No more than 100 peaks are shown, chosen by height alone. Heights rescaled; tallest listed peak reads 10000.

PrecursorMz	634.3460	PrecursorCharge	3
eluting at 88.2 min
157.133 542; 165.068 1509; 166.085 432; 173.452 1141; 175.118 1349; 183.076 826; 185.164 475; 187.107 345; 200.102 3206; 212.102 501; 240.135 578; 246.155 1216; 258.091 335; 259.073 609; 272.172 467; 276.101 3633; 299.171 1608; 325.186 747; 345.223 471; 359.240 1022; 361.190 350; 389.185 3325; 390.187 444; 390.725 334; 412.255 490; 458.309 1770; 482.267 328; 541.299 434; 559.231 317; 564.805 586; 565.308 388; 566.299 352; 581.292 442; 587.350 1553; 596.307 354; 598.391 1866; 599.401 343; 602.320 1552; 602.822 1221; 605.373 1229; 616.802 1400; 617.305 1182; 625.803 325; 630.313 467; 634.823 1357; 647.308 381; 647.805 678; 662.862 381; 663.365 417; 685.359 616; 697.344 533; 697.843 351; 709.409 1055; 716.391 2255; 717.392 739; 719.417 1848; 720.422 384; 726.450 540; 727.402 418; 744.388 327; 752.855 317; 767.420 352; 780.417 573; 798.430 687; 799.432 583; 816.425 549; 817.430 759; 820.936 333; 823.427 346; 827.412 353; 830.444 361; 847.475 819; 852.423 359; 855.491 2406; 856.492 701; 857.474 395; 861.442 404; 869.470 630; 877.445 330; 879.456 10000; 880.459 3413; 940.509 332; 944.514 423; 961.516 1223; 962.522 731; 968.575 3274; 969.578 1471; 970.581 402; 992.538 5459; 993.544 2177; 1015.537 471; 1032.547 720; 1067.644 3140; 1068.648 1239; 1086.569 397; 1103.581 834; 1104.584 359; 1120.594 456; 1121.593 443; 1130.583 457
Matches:
1) EKVEAGIAAANQNFVLAR | 0.99
Modifications: none
Formula: C83H137N25O26
Intensity explained: 18%
Precursor neutral mass: 1900.016 Da
Peaks accounted for: y1 (175.118) | y2 (246.155) | y3 (359.240) | y4 (458.309) | y5 (605.373) | y6 (719.417) | y7 (847.475) | y8 (961.516) | y9 (1032.547) | y10 (1103.581) | b7 (727.402) | b8 (798.430) | b9 (869.470) | b10 (940.509) | y7-NH3 (830.444) | y9-NH3 (1015.537) | y10-NH3 (1086.569) | b2-H2O (240.135) | b6-H2O (596.307) | b8-H2O (780.417) | y6 isotope (720.422) | b8 isotope (799.432) | y8 isotope (962.522) | y10 isotope (1104.584)

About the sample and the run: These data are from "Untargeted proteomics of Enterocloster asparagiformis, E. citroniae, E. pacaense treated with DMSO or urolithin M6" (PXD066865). The peptides come from proteins digested with trypsin. The mass spectrometer used for acquisition was Orbitrap Fusion.